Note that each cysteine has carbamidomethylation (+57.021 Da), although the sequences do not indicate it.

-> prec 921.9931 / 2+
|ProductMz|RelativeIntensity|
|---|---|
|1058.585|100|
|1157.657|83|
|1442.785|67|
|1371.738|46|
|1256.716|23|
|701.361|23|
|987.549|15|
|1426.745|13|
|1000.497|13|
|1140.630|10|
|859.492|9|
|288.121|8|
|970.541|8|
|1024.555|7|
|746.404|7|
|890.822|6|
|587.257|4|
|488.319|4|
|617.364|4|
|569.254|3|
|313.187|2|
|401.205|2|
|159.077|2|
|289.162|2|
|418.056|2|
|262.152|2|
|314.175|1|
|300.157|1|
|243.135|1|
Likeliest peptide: SAEIADVVAQLEELLSR
Probability: 0.99
Modifications: none
Formula: C79H135N21O29
Precursor mass error: -1.0 ppm
Explained intensity: 83%
Bond coverage: 13 of 16
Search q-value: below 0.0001
Protein: Uncharacterized protein (BN1205_083300, B9PTP9)
Protein's organism: Toxoplasma gondii
Observed mass: 1841.972 Da
Order not fixed by the main ion series: S1-A2, S16-R17
Annotated peaks: [(159.077, "b2"), (243.135, "internal EI"), (262.152, "y2"), (288.121, "b3"), (300.157, "internal IAD"), (313.187, "internal AQL"), (401.205, "b4"), (488.319, "y4"), (569.254, "b6-H2O"), (617.364, "y5"), (746.404, "y6"), (859.492, "y7"), (987.549, "y8"), (1058.585, "y9"), (1140.630, "y10-NH3"), (1157.657, "y10"), (1256.716, "y11"), (1371.738, "y12"), (1442.785, "y13")]

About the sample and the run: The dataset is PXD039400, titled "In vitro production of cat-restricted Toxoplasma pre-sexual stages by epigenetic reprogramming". The study's record names Homo sapiens and Toxoplasma gondii RH. Sample conditions: strain: RH AP2XII-1 mAID / AP2XI-2 mAID; material: infected human foreskin fibroblast cells; genotype: AP2XII-1 and AP2XI-2 conditional double knockdown (auxin-inducible degron); treatment: indole-3-acetic acid (AP2 depletion); time: 48 h; medium: DMEM with 10% fetal bovine serum. Digestion protease: trypsin. The spectra were recorded on Q Exactive HF.